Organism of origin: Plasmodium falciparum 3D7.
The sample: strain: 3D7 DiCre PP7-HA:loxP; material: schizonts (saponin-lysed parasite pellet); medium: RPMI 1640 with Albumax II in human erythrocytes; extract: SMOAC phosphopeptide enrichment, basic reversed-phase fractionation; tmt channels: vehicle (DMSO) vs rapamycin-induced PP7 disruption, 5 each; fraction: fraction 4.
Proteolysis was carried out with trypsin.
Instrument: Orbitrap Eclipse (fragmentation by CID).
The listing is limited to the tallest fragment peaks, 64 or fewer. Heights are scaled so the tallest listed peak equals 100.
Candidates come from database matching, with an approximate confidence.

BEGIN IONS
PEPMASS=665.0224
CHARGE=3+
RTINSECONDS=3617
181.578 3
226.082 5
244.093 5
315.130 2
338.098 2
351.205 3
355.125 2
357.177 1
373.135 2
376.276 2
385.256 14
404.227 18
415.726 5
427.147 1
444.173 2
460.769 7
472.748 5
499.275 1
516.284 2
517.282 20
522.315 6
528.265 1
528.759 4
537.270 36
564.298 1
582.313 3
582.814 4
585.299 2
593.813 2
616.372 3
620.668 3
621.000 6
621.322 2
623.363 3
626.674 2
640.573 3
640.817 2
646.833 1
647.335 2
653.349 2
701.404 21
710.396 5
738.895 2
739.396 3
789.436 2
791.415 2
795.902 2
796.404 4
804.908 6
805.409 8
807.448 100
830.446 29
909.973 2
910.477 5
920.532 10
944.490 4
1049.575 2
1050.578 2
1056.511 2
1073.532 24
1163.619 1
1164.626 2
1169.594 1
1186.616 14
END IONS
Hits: {"(tmt)-ATDIAENELPSTHPIR": "very high, 99%"}
Mods: a TMT 6/10/11-plex tag on the N-terminus
Calculated mass: 1992.0479 Da
Error: -1.3 ppm
Backbone bonds with an ion: 12 of 15
Source protein: 14-3-3 protein I (14-3-3I, C0H4V6)
Protein positions: 167-182
Organism: Plasmodium falciparum
Precursor neutral mass: 1992.045 Da
Peak identities:
226.082	int EN-H2O
244.093	int EN
315.130	int AEN
355.125	int ENE-H2O
357.177	int NEL
373.135	int ENE
385.256	y3
404.227	y7 2+
444.173	int AENE
460.769	y8 2+
499.275	b3-H2O
516.284	y9-H2O 2+
517.282	b3
522.315	y4
582.313	y10 2+
582.814	y10 2+ isotope
623.363	y5
646.833	y11 2+
701.404	b5
710.396	y6
738.895	y13 2+
739.396	y13 2+ isotope
789.436	y7-H2O
795.902	b13-H2O 2+
796.404	y14 2+
804.908	b13 2+
805.409	b13 2+ isotope
807.448	y7
830.446	b6
909.973	b15 2+
920.532	y8
944.490	b7
1049.575	y9
1050.578	y9 isotope
1056.511	b8-NH3
1073.532	b8
1163.619	y10
1164.626	y10 isotope
1169.594	b9-NH3
1186.616	b9